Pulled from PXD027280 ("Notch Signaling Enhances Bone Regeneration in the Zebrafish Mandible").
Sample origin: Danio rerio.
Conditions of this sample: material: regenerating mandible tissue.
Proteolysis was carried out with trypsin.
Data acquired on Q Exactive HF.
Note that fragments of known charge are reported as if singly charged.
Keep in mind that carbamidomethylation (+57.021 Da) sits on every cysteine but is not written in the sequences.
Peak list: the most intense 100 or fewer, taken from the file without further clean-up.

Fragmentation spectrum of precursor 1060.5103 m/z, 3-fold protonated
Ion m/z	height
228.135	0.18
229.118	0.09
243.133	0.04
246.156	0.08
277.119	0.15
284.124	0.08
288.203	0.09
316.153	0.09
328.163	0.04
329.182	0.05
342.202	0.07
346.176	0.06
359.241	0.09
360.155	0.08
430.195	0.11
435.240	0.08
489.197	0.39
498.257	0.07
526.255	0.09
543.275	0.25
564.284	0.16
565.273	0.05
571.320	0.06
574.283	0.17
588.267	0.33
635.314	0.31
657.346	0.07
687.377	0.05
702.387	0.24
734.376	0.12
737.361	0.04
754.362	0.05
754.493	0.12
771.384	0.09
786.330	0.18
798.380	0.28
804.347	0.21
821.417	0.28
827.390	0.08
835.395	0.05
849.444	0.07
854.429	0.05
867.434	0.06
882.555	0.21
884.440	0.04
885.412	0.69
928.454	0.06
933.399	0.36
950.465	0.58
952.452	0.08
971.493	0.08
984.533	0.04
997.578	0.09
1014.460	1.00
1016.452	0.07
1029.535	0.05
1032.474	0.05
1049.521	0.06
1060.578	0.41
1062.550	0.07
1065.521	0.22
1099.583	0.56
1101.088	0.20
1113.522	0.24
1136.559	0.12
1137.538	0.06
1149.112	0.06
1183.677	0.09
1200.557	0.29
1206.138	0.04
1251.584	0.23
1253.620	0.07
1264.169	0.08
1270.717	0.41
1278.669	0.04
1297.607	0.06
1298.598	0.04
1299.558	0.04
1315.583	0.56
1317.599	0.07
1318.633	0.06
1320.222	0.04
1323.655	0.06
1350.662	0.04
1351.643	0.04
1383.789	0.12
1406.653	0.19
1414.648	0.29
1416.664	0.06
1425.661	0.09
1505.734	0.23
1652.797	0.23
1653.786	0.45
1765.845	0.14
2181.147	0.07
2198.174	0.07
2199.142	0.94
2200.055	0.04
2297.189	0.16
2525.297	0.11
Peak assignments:
288.203  y2+ +LR
435.240  y3+ +M[Oxidation]
564.284  y4+ +E
635.314  y5+ +A
798.380  y6+ +Y
885.412  y7+ +S
1014.460  y8+ +E
1113.522  y9+ +V
1200.557  y10+ +S
1315.583  y11+ +D
1414.648  y12+ +V
360.155  b3+ +[Gln->pyro-Glu]-QTF
489.197  b4+ +E
588.267  b5+ +V
804.347  b7+ +DT
1652.797  b14+
571.320  y5-CH4SO+
821.417  y7-CH4SO+
1049.521  y9-CH4SO+
1136.559  y10-CH4SO+
1251.584  y11-CH4SO+
1350.662  y12-CH4SO+
786.330  b7-H2O+
933.399  b8-H2O+
1406.653  b12-H2O+
1505.734  b13-H2O+
229.118  int EV
243.133  int EI
277.119  int FE
316.153  int VDT
328.163  int PFT-H2O
342.202  int VEI
346.176  int PFT
574.283  int PFTVE
Peptide call: [Gln->pyro-Glu]-QTFEVDTFKPFTVEIVDSVESYAEM[Oxidation]LR 99%
Formula: C144H215N31O48S
Precursor mass error: +1.1 ppm
Intensity explained: 48%
Cleavages seen: 16 of 26
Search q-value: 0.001
Taxon: Danio rerio
Observed mass: 3178.509 Da